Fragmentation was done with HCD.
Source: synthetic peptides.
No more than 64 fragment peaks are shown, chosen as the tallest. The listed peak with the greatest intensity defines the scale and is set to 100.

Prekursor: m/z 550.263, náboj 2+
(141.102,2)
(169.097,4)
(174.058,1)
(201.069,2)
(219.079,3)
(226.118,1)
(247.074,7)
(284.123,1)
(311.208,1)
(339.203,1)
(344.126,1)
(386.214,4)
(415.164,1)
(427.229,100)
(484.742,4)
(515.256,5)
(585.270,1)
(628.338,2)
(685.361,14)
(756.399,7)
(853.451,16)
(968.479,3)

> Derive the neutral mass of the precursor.
That works out to 1098.511 Da: (m/z − 1.00728) × 2.

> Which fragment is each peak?
386.21	y_4
515.26	y_5 +E
628.34	y_6 +L
685.36	y_7 +G
756.40	y_8 +A
853.45	y_9 +P
427.23	y_9 2+
968.48	y_10 +D
484.74	y_10 2+
247.07	b_2 +MD
344.13	b_3 +P
415.16	b_4 +A
585.27	b_6 +GL
219.08	a_2
141.10	internal PA-CO
169.10	internal PA
226.12	internal PAG
284.12	internal DPA
339.20	internal PAGL

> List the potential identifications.
MDPAGLEGGPR
Estimated confidence: confident, 99%

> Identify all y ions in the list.
y4, y5, y6, y7, y8, y9 and y10.